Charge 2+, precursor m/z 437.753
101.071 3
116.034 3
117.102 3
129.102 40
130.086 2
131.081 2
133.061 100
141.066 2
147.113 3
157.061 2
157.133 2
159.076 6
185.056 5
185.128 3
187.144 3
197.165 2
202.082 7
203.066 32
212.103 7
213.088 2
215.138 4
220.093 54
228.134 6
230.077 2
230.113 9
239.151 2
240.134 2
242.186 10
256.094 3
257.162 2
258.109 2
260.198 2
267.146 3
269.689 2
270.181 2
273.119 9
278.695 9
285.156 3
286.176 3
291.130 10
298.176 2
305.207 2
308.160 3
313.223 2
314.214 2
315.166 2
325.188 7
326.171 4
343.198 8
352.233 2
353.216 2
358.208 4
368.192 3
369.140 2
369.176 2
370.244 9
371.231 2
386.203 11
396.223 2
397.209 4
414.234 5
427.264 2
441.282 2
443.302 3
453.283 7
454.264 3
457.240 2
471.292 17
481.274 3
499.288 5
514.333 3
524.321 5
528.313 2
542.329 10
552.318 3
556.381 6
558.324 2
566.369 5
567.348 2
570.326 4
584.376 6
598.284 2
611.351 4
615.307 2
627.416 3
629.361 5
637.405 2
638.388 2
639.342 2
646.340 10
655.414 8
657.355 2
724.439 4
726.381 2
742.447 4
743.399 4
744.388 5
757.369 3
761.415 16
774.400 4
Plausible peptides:
1. IKQTIASN (prob. 0.99)
Modifications: none; Chemical formula: C37H67N11O13; Share of listed intensity explained: 67%; Protein match: Serine protease 1 (PRSS1, P00760); Position in protein: 239-246; Protein's organism: Bos taurus; Observed mass: 873.491 Da; Order not fixed by the main ion series: none
Peak annotations: 101.071 = imm Q; 116.034 = y1-NH3; 131.081 = internal AS-CO; 133.061 = y1; 141.066 = internal AS-H2O; 157.133 = internal IA-CO; 159.076 = internal AS; 185.128 = internal IA; 187.144 = internal TI-CO; 202.082 = y2-H2O; 203.066 = y2-NH3; 212.103 = internal QT-H2O; 215.138 = internal TI; 220.093 = y2; 230.113 = internal QT; 242.186 = b2; 257.162 = internal KQ; 273.119 = y3-H2O; 286.176 = internal TIA; 291.130 = y3; 325.188 = internal QTI-H2O; 343.198 = internal QTI; 352.233 = b3-H2O; 353.216 = b3-NH3; 358.208 = internal KQT; 370.244 = b3; 386.203 = y4-H2O; 414.234 = internal QTIA; 453.283 = b4-H2O; 454.264 = b4-NH3; 471.292 = b4; 556.381 = a5; 566.369 = b5-H2O; 567.348 = b5-NH3; 584.376 = b5; 615.307 = y6-H2O; 627.416 = a6; 637.405 = b6-H2O; 638.388 = b6-NH3; 655.414 = b6; 724.439 = b7-H2O; 742.447 = b7; 743.399 = y7-H2O; 744.388 = y7-NH3; 761.415 = y7

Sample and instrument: Derived from Homo sapiens. Cleavage enzyme: trypsin. Peptides were fragmented with HCD.